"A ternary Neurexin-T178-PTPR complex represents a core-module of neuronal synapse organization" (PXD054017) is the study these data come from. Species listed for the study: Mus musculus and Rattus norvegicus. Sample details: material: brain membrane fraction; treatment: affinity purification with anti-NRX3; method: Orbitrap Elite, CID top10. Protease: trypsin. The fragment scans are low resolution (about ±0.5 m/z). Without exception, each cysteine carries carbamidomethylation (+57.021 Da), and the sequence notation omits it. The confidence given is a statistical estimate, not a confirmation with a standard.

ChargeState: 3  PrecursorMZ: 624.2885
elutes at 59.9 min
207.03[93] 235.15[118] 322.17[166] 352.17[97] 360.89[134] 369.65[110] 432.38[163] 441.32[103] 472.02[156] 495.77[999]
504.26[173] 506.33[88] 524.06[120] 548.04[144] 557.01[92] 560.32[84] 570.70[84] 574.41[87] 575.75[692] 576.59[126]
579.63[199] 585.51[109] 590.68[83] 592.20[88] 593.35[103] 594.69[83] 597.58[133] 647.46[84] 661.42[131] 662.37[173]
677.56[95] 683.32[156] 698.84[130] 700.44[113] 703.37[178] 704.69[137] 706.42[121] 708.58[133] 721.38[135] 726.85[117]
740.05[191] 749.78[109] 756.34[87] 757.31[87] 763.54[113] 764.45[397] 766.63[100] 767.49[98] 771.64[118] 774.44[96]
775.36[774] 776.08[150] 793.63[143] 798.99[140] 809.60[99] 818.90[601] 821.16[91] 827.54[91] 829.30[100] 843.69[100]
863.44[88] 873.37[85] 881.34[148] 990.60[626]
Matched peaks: y4 504.26 | y6 764.45 | y8 990.60 | y8(2+) 495.77 | y9(2+) 575.75 | y11(2+) 683.32 | y12(2+) 726.85 | y13(2+) 775.36 | y14(2+) 818.90 | b2 235.15 | b3 322.17 | b5 506.33 | b6 593.35 | b7 721.38 | b8 881.34 | b8(2+) 441.32 | b7-18 703.37 | b8-18(2+) 432.38
Suggested sequence: SFSPSSQCPEFLDLEK - 99%
Elemental formula: C82H123N19O29S; Precursor error: -1.0 ppm; Matched intensity: 52%; Bond coverage: 9 of 15; Residues the ladder does not order: S1-F2, P9-E10, F11-L12, D13-K16